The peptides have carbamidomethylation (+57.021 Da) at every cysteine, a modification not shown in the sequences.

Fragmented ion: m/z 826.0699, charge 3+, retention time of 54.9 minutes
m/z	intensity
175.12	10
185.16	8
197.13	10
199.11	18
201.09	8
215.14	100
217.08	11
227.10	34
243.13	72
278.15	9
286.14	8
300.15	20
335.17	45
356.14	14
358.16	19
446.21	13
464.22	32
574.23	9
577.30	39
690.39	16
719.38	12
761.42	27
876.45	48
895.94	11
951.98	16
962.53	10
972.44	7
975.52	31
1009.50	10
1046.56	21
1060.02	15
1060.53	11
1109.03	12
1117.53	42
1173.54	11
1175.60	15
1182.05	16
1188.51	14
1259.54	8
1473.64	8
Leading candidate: IEDTDLERNSQEAVDAILEGMK [99%]
Calculated monoisotopic mass: 2475.1799 Da
Matched intensity: 79%
Cleavages seen: 16 of 21
Source protein: Glutamate--tRNA ligase (gltX, B6EJQ3)
Precursor neutral mass: 2475.188 Da
Order not fixed by the main ion series: L6-S10, M21-K22
Peak identities:
201.09  internal EA
215.14  a2
217.08  internal DT
243.13  b2
278.15  y2
286.14  internal AVD
300.15  internal EAV
335.17  y3
358.16  b3
446.21  y4-18
464.22  y4
574.23  b5
577.30  y5
690.39  y6
761.42  y7
876.45  y8
951.98  y17(2+)
975.52  y9
1009.50  y18(2+)
1046.56  y10
1060.02  y19(2+)
1109.03  y20-17(2+)
1117.53  y20(2+)
1173.54  b10
1175.60  y11
1182.05  y21(2+)

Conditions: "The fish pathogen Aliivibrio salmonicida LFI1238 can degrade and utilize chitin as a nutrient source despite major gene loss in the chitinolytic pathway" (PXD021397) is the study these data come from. Taxonomy: Aliivibrio salmonicida LFI1238. Sample conditions: strain: LFI1238; medium: minimal medium with 1% beta-chitin as sole carbon source; time: mid-exponential phase. For digestion, trypsin was used. Fragment spectra were generated by HCD and measured on Q Exactive.